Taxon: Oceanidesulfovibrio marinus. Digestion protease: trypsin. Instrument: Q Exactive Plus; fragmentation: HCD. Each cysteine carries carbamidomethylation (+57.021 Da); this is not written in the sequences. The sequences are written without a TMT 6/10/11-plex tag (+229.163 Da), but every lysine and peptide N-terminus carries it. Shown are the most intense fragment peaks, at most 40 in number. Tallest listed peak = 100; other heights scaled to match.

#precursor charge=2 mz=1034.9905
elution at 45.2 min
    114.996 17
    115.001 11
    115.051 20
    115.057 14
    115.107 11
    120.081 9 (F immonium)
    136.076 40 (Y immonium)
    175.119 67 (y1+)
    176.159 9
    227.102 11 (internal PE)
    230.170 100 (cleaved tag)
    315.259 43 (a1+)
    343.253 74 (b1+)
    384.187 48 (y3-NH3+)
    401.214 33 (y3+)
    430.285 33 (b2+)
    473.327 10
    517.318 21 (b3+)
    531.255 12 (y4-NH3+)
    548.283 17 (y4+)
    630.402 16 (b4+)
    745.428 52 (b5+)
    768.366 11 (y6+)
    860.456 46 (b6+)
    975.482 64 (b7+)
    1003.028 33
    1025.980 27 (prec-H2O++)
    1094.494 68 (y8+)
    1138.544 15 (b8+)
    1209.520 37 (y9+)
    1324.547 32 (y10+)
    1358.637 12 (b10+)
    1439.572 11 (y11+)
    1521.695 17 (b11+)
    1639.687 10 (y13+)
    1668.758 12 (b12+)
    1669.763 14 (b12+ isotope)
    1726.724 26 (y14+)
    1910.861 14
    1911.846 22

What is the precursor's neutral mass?
Subtract 1.00728 from the m/z and multiply the result by 2: 2067.966 Da.

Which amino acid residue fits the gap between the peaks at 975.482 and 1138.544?
The spacing comes out at 163.062. That corresponds to tyrosine (Y), residue mass 163.063.

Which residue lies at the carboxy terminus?
Arginine, symbol R.

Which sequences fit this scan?
LSSLDDDYYGYFPER - 0.99